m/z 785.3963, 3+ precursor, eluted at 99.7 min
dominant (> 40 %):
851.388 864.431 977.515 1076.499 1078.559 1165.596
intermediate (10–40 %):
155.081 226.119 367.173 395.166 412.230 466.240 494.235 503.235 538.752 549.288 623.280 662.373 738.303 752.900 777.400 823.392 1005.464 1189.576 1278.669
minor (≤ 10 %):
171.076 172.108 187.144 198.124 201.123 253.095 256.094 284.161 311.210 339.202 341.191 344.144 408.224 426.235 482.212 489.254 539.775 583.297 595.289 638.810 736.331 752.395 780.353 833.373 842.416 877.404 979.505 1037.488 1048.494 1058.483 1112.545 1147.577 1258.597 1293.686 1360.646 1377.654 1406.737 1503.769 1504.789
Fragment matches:
- 155.081: internal PG
- 201.123: internal LS
- 226.119: internal PGA
- 253.095: internal DH
- 339.202: internal LPGA
- 341.191: y2
- 344.144: internal VED
- 367.173: a4
- 395.166: b4
- 412.230: y3
- 426.235: internal PGALS
- 466.240: a5
- 489.254: y8(2+)
- 494.235: b5
- 503.235: b10(2+)
- 538.752: b11(2+)
- 549.288: y4
- 583.297: y10(2+)
- 595.289: b12(2+)
- 623.280: b6
- 638.810: b13(2+)
- 662.373: y5
- 738.303: b7
- 752.395: y14(2+)
- 752.900: y14(2+) 13C
- 777.400: y6
- 823.392: a8
- 833.373: b8-18
- 851.388: b8
- 864.431: y7
- 977.515: y8
- 1005.464: b10
- 1058.483: b11-18
- 1076.499: b11
- 1078.559: y9
- 1147.577: y10-18
- 1165.596: y10
- 1189.576: b12
- 1258.597: b13-18
- 1278.669: y11
- 1377.654: b14
- 1406.737: y13
- 1503.769: y14
Interpretation: AADHVEDLPGALSTLSDLHAH[+57.0215]K (confidence 70%)
Measured neutral mass: 2353.167 Da

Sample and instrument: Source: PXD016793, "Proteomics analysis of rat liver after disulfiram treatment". The origin of the sample is Rattus norvegicus. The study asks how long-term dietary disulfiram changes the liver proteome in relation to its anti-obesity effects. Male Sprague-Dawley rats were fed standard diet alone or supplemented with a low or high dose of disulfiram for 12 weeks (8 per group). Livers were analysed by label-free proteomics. The sample: strain: Sprague-Dawley; material: liver; treatment: disulfiram; dose: 100 mg/kg body weight; medium: standard diet; time: 12 weeks. The protease here was trypsin. Acquisition: HCD on Q Exactive.